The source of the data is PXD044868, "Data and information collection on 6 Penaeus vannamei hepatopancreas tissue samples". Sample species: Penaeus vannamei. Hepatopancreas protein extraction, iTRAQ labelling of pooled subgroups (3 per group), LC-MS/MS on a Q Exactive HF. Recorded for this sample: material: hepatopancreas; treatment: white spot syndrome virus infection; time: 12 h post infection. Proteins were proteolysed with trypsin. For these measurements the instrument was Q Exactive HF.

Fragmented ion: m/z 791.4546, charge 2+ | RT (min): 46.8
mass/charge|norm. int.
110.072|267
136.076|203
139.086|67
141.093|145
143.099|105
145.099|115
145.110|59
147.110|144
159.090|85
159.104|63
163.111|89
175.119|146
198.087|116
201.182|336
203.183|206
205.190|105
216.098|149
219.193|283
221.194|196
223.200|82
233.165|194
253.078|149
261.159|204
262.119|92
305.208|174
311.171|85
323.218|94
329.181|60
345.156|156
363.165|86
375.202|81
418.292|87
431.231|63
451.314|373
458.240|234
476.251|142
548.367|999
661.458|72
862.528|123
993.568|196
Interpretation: IFNTIMSNLPK[+304.2054]
Assignment confidence: confident
Also possible: -
Molecular formula: C65[13C]7H120N17[15N]O19S | Explained intensity: 45% | Backbone bonds with an ion: 8 of 10 | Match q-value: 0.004 | Residues the ladder does not order: I1-F2, S7-N8
Fragment annotation: y2 at 548.367, y1 at 451.314, b4-H2O at 458.240, b2 at 261.159, y6 at 993.568, a2 at 233.165, int FNT-H2O at 345.156, b4 at 476.251, y5 at 862.528, int FNT at 363.165, int NTI-H2O at 311.171, b3 at 375.202, y3 at 661.458, int NTI at 329.181